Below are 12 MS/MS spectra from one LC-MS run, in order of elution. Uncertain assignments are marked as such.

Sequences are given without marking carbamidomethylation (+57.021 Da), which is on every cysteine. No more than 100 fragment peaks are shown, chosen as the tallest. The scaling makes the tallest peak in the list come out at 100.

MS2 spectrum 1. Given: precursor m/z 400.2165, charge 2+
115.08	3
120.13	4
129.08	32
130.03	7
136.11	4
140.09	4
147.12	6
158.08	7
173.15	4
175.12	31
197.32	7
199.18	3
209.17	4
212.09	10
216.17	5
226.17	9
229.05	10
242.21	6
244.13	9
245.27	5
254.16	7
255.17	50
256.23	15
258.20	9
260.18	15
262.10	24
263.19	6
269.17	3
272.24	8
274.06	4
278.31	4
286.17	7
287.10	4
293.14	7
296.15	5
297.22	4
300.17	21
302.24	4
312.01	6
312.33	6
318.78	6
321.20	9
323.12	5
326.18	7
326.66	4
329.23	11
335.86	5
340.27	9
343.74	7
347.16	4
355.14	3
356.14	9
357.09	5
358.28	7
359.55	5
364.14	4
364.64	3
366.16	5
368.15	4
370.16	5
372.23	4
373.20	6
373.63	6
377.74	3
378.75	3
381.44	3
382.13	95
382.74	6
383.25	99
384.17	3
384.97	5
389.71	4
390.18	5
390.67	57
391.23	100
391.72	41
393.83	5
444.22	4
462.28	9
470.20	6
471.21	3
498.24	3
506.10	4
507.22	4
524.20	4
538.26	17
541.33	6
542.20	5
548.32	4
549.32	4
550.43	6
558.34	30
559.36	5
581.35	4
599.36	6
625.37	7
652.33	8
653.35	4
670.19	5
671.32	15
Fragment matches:
175.12	y1 +R
329.23	y3 +PG
541.33	y5 +VL
625.37	b6
340.27	b3-H2O
391.23	p-H2O++
Putative peptide: EEVLPGR, very weak, 25% or ELDGLPR, very weak, 5%

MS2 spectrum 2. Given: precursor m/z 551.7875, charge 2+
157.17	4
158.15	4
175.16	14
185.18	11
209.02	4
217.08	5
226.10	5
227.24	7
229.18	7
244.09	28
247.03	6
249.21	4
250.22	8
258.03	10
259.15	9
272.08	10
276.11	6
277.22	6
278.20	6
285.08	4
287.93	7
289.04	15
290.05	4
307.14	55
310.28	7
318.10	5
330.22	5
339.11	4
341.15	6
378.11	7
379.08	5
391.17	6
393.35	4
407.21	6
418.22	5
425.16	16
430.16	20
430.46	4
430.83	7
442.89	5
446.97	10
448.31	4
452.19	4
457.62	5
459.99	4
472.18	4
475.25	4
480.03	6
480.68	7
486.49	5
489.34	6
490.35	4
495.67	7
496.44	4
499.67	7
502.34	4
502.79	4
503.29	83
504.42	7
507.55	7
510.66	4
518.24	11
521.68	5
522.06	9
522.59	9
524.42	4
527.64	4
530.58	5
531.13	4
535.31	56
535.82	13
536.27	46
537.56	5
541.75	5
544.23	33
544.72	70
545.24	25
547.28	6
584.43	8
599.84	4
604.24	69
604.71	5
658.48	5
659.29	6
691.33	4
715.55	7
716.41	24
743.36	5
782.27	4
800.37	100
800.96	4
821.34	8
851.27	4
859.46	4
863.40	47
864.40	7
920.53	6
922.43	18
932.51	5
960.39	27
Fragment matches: none
Putative peptide: no peptide assigned

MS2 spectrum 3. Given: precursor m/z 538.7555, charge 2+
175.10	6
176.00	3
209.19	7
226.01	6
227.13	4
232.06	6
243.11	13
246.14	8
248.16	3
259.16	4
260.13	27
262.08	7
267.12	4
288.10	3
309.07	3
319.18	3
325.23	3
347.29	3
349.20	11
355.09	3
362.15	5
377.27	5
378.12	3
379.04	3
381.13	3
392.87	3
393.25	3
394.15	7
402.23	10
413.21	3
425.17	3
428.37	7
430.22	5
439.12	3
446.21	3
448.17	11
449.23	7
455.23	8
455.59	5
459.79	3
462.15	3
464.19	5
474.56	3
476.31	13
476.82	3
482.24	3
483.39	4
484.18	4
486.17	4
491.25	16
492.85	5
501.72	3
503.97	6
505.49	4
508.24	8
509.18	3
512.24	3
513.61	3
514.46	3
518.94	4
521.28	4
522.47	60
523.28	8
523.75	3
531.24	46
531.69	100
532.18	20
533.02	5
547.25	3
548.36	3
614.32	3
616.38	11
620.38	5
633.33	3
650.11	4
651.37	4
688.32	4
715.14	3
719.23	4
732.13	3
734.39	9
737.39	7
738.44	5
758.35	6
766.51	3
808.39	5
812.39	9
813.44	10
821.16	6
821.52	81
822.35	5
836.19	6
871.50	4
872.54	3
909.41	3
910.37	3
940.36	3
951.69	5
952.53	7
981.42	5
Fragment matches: none
Putative peptide: no reliable match

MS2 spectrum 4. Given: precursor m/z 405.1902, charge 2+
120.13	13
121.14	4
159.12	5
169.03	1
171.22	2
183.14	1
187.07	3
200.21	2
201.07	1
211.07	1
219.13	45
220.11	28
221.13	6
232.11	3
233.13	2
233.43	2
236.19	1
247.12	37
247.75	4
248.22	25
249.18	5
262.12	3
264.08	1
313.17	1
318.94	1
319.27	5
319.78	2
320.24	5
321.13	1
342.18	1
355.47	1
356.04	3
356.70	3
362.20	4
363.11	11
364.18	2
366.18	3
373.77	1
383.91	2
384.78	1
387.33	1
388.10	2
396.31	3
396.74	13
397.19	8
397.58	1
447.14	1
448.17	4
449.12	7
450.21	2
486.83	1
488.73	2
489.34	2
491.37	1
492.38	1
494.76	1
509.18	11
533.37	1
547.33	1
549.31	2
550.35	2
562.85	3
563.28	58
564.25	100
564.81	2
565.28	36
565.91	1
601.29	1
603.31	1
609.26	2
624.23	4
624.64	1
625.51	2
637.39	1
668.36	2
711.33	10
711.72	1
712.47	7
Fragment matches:
232.11	y2 +GR
319.27	y3 +S
448.17	y4 +E
563.28	y5 +D
247.12	b2 +VF
362.20	b3 +D
219.13	a2
396.31	p-H2O++
120.13	imm(F)
Putative peptide: VFDESGR, weak, 55%

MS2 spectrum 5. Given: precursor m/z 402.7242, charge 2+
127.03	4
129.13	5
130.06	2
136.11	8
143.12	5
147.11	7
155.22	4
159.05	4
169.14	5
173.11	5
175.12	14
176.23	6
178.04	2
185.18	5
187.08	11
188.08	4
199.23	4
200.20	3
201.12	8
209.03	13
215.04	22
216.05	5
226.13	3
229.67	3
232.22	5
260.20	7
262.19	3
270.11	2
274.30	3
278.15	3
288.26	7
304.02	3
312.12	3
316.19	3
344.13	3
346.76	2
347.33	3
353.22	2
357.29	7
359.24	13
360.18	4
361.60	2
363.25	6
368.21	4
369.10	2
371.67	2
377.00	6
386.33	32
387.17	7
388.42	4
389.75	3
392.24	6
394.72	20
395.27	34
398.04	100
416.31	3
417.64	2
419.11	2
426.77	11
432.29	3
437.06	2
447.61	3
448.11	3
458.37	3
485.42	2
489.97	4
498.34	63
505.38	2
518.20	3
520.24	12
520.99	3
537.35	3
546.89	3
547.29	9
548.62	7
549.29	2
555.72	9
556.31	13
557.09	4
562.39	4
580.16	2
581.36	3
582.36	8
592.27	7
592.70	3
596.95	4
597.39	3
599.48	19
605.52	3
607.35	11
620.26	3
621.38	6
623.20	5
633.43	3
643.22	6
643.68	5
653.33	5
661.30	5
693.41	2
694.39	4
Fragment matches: none
Putative peptide: unidentified

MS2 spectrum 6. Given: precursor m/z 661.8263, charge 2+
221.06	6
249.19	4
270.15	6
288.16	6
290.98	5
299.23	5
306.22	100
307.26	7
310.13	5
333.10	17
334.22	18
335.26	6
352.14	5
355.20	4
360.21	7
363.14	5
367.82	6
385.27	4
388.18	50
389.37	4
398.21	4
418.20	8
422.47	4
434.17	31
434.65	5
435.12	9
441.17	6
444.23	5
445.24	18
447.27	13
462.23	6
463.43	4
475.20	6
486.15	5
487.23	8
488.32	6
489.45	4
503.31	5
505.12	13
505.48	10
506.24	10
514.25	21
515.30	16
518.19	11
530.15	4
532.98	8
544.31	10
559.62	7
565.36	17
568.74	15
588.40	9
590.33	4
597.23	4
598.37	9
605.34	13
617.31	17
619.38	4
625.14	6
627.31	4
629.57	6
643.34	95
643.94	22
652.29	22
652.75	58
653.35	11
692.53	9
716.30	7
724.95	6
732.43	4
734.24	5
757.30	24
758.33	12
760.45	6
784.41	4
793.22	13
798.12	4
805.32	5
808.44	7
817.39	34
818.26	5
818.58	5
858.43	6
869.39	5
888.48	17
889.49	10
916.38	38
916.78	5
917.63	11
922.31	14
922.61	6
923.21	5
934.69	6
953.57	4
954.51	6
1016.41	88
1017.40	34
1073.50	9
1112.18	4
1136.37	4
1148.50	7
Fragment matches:
360.21	y3 +NAR
447.27	y4 +S
518.19	y5 +A
605.34	y6 +S
692.53	y7 +S
793.22	y8 +T
922.31	y9 +E
568.74	y11++ +TI
288.16	b3 +SVT
530.15	b5 +IE
805.32	b8 +TSS
1148.50	b12
388.18	y8-H2O++
270.15	b3-H2O
858.43	b9-H2O
652.75	p-H2O++
Putative peptide: SVTIETSSASNAR, strong, 95%
From protein: Polycystin cation channel PKD1/PKD2 domain-containing protein (AB1Y20_009664, A0AB34K4V1)
Residues: 1048-1060
Order taken from the database: S1-V2, N11-A12

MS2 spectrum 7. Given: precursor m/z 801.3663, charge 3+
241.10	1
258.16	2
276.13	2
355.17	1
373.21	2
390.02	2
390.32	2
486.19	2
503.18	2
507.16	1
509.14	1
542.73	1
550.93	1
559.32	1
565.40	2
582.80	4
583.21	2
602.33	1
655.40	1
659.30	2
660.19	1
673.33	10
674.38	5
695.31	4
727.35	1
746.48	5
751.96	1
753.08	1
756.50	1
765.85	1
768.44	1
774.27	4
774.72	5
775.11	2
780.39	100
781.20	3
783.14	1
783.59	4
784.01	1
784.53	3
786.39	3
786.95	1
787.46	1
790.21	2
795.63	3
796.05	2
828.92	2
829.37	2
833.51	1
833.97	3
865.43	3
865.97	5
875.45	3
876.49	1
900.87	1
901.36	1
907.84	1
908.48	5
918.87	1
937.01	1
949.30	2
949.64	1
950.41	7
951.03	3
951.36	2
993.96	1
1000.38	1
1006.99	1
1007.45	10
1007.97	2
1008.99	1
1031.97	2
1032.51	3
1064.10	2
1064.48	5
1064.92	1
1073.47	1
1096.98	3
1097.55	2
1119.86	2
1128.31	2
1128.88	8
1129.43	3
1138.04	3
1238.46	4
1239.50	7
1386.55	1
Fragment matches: none
Putative peptide: unassigned

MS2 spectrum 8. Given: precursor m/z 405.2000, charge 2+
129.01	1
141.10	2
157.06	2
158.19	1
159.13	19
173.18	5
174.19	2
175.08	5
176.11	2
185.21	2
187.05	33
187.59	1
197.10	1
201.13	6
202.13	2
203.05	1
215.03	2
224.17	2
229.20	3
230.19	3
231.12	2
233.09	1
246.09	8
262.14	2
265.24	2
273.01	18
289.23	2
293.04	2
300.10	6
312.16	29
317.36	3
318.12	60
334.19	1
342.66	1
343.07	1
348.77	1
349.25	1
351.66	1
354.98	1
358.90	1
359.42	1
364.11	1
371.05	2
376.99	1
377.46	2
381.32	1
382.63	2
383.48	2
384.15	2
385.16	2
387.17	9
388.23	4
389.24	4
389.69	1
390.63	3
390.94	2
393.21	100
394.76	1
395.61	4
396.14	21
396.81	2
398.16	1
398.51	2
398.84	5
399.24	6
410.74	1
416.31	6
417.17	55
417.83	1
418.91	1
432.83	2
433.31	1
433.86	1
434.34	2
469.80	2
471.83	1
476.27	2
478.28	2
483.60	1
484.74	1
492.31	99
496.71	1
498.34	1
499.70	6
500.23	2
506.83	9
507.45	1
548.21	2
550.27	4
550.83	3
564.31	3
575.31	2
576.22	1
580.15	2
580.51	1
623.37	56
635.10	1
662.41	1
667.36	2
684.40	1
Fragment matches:
175.08	y1 +R
246.09	y2 +A
393.21	y3 +F
492.31	y4 +V
623.37	y5 +M
312.16	y5++
187.05	b2 +DA
318.12	b3 +M
417.17	b4 +V
564.31	b5 +F
229.20	y2-NH3
300.10	b3-H2O
399.24	b4-H2O
159.13	a2
396.14	p-H2O++
Putative peptide: DAMVFAR, strong, 85%
From protein: Rab-GAP TBC domain-containing protein (AB1Y20_005406, A0AB34J659)
Residues: 166-172
Order taken from the database: D1-A2

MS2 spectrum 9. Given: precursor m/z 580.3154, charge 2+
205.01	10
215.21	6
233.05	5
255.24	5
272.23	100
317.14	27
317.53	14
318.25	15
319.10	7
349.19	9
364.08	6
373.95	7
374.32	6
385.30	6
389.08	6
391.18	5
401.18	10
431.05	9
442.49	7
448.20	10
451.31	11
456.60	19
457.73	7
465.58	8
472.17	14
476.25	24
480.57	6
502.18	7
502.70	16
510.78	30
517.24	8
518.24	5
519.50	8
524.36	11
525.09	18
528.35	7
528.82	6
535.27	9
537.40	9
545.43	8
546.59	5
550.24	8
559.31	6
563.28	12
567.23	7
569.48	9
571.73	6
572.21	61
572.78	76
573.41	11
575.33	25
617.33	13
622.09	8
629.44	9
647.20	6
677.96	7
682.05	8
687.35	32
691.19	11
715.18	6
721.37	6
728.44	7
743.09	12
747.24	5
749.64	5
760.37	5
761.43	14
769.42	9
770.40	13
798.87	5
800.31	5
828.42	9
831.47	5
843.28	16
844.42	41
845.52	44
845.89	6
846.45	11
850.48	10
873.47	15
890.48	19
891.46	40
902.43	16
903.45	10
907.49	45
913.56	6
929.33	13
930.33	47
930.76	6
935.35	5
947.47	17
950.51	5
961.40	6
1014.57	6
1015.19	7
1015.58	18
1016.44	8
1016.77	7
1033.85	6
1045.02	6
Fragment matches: none
Putative peptide: no peptide assigned

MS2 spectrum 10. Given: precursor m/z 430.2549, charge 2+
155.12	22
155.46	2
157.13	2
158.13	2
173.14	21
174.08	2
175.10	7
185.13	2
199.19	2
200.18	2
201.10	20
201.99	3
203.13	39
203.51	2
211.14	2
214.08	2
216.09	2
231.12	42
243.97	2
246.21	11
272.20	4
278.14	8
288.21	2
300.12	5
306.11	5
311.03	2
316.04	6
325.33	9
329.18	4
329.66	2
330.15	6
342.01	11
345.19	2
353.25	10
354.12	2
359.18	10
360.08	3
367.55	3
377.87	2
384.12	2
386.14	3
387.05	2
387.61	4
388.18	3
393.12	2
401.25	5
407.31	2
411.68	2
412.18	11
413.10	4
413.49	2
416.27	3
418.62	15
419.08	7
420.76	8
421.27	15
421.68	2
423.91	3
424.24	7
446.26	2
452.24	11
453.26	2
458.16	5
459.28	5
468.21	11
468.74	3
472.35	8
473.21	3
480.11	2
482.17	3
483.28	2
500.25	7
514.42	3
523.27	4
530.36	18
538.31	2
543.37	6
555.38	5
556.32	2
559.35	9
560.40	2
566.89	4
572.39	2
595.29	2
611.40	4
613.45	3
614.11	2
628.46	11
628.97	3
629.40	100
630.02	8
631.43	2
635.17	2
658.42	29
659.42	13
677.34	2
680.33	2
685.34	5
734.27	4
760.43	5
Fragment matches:
175.10	y1 +R
288.21	y2 +L
401.25	y3 +L
530.36	y4 +E
629.40	y5 +V
760.43	y6 +M
231.12	b2 +VM
330.15	b3 +V
459.28	b4 +E
572.39	b5 +L
685.34	b6 +L
611.40	y5-H2O
203.13	a2
421.27	p-H2O++
Putative peptide: VMVELLR, strong, 90%
From protein: Dynamin GTPase (AB1Y20_021226, A0AB34JKX7)
Residues: 437-443
Order taken from the database: none

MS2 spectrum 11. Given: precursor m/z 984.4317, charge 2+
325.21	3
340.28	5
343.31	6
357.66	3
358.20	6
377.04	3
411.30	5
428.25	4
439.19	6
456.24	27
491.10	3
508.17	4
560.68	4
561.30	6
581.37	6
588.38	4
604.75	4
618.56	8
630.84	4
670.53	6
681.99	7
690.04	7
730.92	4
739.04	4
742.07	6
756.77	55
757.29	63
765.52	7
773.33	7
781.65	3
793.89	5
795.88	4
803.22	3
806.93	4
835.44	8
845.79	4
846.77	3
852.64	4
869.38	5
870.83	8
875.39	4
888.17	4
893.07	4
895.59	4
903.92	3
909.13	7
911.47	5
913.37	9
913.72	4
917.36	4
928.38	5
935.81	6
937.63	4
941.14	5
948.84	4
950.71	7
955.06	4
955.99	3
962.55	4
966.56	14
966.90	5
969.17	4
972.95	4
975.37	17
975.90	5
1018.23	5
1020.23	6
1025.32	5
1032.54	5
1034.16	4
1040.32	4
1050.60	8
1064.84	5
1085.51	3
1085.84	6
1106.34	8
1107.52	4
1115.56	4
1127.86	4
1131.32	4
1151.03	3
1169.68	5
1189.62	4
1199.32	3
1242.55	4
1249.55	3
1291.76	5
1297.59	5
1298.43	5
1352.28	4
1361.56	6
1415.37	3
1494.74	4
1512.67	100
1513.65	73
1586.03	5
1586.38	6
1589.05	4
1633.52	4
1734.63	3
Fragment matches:
1512.67	y13
757.29	y13++
870.83	y15++ +EV
456.24	b4
765.52	b7 +PPD
875.39	y8-H2O
1494.74	y13-H2O
340.28	b3-NH3
439.19	b4-NH3
911.47	b8-NH3
428.25	a4
975.37	p-H2O++
1513.65	y13 iso1
Putative peptide: LNEVPPDYFCDLDGEGK, weak, 50%

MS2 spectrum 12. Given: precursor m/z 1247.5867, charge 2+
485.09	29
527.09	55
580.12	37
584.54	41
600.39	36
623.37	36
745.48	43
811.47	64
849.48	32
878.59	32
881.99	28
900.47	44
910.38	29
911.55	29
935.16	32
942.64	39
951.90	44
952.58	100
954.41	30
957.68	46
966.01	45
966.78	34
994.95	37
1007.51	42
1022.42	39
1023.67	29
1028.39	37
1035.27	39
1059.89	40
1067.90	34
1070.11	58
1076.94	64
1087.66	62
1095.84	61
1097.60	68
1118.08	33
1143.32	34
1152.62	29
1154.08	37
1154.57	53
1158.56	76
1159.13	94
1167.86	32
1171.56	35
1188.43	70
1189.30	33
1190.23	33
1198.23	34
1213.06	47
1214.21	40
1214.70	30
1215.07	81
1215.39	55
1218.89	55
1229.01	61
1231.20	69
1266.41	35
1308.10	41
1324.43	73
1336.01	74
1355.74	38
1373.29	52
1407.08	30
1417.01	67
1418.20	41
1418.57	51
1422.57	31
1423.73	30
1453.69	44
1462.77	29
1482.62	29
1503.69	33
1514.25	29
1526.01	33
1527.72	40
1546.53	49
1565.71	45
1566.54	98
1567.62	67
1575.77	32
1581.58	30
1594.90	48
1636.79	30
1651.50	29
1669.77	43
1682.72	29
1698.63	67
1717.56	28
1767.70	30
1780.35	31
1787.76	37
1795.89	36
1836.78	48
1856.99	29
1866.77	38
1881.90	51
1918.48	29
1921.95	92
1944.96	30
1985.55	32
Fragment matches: none
Putative peptide: unknown

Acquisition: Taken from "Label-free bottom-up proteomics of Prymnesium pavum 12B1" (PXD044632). Sample from Prymnesium parvum. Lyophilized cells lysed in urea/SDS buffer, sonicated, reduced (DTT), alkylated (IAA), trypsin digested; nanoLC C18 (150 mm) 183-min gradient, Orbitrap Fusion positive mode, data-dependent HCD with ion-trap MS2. Recorded for this sample: strain: 12B1; material: lyophilized cell pellet; extract: tryptic peptides (urea/SDS lysate). Digested with trypsin. Setup: Orbitrap Fusion, CID. MS2 resolution: low (0.5 m/z tolerance).